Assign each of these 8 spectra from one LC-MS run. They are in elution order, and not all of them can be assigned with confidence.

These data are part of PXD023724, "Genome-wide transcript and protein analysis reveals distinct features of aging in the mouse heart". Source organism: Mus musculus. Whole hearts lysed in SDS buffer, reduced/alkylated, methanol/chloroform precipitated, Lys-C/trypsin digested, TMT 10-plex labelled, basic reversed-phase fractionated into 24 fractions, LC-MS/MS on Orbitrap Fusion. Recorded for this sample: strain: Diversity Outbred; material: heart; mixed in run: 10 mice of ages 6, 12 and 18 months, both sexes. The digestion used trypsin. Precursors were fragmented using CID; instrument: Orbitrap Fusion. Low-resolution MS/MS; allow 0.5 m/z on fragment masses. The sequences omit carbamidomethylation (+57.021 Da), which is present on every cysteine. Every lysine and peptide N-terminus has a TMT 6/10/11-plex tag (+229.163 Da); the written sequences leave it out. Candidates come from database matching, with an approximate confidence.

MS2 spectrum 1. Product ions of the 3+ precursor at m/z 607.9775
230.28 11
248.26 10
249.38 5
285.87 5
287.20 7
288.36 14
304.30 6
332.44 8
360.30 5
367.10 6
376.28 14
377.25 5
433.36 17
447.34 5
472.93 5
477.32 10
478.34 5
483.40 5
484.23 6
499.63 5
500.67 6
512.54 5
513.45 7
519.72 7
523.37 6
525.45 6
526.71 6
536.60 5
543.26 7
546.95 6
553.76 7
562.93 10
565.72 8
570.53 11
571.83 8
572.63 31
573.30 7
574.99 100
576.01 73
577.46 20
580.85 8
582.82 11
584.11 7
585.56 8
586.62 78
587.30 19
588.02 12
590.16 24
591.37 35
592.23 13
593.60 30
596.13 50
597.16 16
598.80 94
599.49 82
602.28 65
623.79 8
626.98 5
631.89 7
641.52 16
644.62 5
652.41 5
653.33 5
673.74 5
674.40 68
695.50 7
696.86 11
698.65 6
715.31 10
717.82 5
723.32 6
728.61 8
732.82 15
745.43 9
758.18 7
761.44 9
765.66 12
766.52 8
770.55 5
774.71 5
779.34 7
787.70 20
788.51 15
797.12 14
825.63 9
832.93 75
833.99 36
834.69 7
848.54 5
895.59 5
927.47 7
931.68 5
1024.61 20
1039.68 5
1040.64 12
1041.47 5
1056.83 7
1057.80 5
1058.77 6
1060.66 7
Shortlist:
#1 ASNGDAWVEAHGK plus a sodium ion in place of a proton (+21.982 Da), site not determined | high, 90%
Protein: Stress-70 protein, mitochondrial (Hspa9, P38647)
Measured neutral mass: 1820.911 Da
Peak assignments:
376.28  y1
433.36  y2
570.53  y3
574.99  y8++
591.37  b9++
602.28  precursor-H2O+++
641.52  y4
674.40  b5
695.50  b11++
745.43  b6
761.44  y12++

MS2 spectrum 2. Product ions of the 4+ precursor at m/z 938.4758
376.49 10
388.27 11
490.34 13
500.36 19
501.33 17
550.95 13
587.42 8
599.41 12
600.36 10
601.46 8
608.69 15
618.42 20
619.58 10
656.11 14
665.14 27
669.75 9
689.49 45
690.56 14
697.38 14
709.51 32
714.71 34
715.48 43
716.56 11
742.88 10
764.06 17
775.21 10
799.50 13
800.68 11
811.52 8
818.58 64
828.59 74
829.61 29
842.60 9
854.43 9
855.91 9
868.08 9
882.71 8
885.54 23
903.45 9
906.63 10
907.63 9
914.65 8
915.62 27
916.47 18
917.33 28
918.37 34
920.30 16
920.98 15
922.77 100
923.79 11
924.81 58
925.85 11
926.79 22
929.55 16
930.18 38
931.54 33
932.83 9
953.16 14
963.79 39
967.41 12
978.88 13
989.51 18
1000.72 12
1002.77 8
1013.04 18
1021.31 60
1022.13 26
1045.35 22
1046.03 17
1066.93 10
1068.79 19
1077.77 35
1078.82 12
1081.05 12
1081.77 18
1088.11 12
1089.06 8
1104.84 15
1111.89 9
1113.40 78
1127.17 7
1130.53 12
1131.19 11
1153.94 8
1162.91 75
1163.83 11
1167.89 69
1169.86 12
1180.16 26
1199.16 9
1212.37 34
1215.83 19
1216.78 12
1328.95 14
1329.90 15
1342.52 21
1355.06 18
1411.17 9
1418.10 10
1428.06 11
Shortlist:
#1 AAQSQLSQGDLVVAIDGVNTDTM[Oxidation]THLEAQNK and a sodium ion in place of a proton (+21.982 Da), position not fixed by the fragments | high, 90%
Protein: LIM domain-binding protein 3 (Ldb3, Q9JKS4)
Measured neutral mass: 3749.874 Da
Peak assignments:
376.49  y1
490.34  y2
500.36  b3
587.42  b4
618.42  y3
619.58  y3 iso1
689.49  y4
690.56  y4 iso1
709.51  y10++
715.48  b5
716.56  b5 iso1
811.52  b6-NH3
818.58  y5
828.59  b6
829.61  b6 iso1
885.54  y13++
914.65  y6-NH3
915.62  b7
916.47  b7 iso1
931.54  y6
963.79  y15++
1021.31  y16++
1068.79  y7 or y17-H2O++
1077.77  y17++
1113.40  y18++
1153.94  y19-H2O++
1162.91  y19++
1167.89  b21++
1169.86  y8
1212.37  y20++
1342.52  b24++

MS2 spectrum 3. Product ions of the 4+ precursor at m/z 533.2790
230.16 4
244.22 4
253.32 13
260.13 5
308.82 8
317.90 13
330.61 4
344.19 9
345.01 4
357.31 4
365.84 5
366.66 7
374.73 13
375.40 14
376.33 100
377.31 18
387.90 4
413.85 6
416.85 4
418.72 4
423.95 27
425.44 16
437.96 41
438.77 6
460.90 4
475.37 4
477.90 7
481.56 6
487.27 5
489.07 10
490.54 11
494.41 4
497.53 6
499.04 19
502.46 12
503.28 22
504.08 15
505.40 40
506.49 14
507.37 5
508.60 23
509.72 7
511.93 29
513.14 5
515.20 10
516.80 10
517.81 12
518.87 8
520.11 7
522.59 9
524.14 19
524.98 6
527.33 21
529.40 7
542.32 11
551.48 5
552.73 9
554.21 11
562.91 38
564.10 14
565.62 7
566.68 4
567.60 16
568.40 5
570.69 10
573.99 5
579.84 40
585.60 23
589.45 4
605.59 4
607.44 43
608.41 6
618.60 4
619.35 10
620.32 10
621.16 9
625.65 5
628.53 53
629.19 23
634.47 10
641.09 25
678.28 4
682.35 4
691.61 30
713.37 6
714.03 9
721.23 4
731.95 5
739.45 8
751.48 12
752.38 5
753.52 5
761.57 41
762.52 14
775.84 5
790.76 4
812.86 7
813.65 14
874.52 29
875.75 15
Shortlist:
#1 FETPGIMQFTNEEK selected as M+1 | very high, 99%
Chemical formula: C90[13C]8H151N19[15N]2O29S
Intensity explained: 43%
Bond coverage: 10 of 13
Protein: 2-oxoglutarate dehydrogenase complex component E1 (Ogdh, Q60597)
Measured neutral mass: 2129.087 Da (M+1 peak)
Peak assignments:
317.90  y3++
374.73  y4++
376.33  y1
425.44  y5++
437.96  b6++
503.28  b7++
505.40  y2
506.49  y2 iso1
562.91  y7++
567.60  b8++
607.44  b3
608.41  b3 iso1
628.53  y8++
634.47  y3
641.09  b9++
691.61  b10++
761.57  b5
762.52  b5 iso1
874.52  b6

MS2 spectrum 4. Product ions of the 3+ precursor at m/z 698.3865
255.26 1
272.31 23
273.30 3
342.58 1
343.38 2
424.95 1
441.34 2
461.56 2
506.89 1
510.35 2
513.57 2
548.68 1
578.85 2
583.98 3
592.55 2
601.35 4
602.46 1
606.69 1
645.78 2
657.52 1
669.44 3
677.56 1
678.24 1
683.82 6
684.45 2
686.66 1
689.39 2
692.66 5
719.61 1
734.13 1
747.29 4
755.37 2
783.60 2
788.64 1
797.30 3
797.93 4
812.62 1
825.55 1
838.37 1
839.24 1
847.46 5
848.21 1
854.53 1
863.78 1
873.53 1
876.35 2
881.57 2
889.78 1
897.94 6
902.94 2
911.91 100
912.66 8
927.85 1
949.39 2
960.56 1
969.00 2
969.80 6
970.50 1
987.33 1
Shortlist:
#1 LLGNQATFSPIVTVEPR and a sodium ion in place of a proton (+21.982 Da), position not fixed by the fragments | very low, 25%
Measured neutral mass: 2092.138 Da
Peak assignments:
272.31  y2
343.38  b1
583.98  y10++
692.66  precursor-H2O+++
755.37  b5
911.91  b15++

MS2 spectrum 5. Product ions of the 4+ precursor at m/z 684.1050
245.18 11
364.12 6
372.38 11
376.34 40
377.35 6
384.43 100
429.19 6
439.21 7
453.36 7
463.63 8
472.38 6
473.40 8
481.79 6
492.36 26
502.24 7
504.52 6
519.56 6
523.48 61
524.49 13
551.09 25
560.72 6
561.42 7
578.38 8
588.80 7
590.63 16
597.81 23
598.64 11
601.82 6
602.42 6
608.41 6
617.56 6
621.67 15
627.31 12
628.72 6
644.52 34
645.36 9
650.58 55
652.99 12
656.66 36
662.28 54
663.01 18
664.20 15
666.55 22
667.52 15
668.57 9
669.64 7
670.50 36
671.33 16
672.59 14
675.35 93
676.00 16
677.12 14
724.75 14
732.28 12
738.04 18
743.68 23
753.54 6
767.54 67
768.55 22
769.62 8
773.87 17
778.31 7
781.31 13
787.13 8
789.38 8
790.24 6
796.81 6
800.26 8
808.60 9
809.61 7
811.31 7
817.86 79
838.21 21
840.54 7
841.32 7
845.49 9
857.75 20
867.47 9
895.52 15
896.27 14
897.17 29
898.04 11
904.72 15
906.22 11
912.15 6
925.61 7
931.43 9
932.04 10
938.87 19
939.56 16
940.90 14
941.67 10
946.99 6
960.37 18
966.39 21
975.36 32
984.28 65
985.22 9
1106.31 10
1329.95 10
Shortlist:
#1 VEGEVNSGVGQDGSLLSSPFFK and a sodium ion in place of a proton (+21.982 Da), position not fixed by the fragments | high, 90%
Protein: Predicted gene, 58354 (Gm58354, A0AAQ4VMW9)
Measured neutral mass: 2732.391 Da
Peak assignments:
376.34  y1
377.35  y1 iso1
384.43  y4++
523.48  y2
524.49  y2 iso1
644.52  b4
645.36  b4 iso1
656.66  y10++
670.50  y3
671.33  y3 iso1
743.68  b5
767.54  y4
768.55  y4 iso1
789.38  y12++
817.86  y13++
857.75  b6
895.52  y15++
897.17  b16++
940.90  b17++
975.36  b18-H2O++
984.28  b18++
1106.31  b20++

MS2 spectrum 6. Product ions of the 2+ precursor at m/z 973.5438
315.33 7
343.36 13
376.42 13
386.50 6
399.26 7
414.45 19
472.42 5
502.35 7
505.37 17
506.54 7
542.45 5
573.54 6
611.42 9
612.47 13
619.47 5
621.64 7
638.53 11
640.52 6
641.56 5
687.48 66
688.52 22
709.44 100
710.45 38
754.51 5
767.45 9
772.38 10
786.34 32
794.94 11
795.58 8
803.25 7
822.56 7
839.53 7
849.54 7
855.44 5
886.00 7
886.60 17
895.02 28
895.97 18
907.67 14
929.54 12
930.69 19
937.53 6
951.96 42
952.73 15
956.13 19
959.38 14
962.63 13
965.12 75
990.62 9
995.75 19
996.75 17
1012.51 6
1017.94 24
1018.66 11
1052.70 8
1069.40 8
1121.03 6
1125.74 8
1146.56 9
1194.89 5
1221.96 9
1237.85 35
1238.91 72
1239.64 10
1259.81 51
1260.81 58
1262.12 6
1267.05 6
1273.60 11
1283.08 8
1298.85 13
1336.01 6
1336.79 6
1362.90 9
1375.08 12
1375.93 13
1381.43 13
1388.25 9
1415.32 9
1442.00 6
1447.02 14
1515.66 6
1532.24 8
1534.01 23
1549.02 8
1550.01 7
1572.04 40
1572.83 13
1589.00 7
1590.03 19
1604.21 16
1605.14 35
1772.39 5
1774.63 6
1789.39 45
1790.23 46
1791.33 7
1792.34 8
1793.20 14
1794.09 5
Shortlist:
#1 LASADIETYLLEK with a sodium ion in place of a proton (+21.982 Da); the site is not settled | high, 90%
Measured neutral mass: 1945.073 Da
Peak assignments:
315.33  a1
343.36  b1
376.42  y1
386.50  a2
414.45  b2
505.37  y2
506.54  y2 iso1
687.48  b5
688.52  b5 iso1
995.75  y6
1052.70  b8
1259.81  y8
1442.00  b11

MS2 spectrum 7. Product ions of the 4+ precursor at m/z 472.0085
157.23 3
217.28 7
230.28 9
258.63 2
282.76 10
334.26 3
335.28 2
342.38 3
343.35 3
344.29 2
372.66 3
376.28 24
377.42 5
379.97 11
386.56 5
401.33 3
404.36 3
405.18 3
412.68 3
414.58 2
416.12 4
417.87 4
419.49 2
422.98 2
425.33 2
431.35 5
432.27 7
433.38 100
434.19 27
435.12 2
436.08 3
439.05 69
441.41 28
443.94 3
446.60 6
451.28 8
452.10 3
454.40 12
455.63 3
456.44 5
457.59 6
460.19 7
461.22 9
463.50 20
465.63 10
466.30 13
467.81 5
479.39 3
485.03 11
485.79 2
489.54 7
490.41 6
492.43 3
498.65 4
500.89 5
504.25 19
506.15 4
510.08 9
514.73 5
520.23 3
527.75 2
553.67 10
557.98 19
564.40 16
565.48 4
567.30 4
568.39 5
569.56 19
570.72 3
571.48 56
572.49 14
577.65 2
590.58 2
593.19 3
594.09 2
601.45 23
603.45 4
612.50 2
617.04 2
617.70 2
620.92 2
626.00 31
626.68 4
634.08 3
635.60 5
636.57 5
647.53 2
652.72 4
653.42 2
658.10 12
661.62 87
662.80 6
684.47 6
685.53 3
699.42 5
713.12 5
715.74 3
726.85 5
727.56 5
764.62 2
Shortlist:
#1 ILDISNVDLAMGK, carrying a calcium ion in place of two protons (+37.947 Da) at an undetermined site | high, 90%
Protein: Mitochondrial import inner membrane translocase subunit TIM44 (Timm44, O35857)
Measured neutral mass: 1884.005 Da
Peak assignments:
282.76  y3++
343.35  b1
376.28  y1
377.42  y1 iso1
433.38  y2
434.19  y2 iso1
456.44  b2
557.98  y8++
564.40  y3
565.48  y3 iso1
569.56  b8++
571.48  b3
572.49  b3 iso1
601.45  y9++
626.00  b9++
658.10  y10++
661.62  b10++
684.47  b4
685.53  b4 iso1

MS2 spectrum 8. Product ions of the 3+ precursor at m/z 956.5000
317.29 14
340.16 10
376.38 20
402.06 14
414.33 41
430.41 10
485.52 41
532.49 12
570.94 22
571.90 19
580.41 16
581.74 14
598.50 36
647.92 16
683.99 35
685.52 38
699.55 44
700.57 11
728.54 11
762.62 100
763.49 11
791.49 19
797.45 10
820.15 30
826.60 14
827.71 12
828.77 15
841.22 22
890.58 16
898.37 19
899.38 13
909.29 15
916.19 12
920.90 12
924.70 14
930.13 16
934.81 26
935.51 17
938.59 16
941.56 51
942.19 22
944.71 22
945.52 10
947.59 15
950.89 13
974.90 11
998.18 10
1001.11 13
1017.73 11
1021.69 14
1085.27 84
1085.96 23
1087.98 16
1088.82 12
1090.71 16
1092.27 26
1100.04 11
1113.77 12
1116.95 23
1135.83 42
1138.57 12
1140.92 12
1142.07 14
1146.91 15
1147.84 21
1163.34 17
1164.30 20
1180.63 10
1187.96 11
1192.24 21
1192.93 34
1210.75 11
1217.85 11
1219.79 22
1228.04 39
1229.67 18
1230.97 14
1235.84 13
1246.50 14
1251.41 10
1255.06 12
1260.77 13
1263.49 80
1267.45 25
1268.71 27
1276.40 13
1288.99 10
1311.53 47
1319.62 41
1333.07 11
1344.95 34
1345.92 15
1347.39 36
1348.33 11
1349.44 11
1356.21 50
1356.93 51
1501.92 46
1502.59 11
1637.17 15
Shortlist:
#1 LAALTPGFTGADISNVCNEAALIAAR + a sodium ion in place of a proton (+21.982 Da) (site open) | high, 90%
Protein: Mitochondrial inner membrane m-AAA protease component AFG3L1 (Afg3l1, Q920A7)
Measured neutral mass: 2866.478 Da
Peak assignments:
317.29  y3
414.33  b2
430.41  y4
485.52  b3
598.50  b4
683.99  b12++
685.52  y7
699.55  b5
700.57  b5 iso1
820.15  y15++
841.22  b15++
890.58  b16++
934.81  y18++
950.89  precursor-H2O+++
1085.27  y21++
1092.27  b19++
1135.83  y22++
1163.34  b21++
1192.24  y23++
1210.75  b22-H2O++
1219.79  b22++
1228.04  y24++
1263.49  y25++
1276.40  b23++
1311.53  b24++
1347.39  b25++
1501.92  y14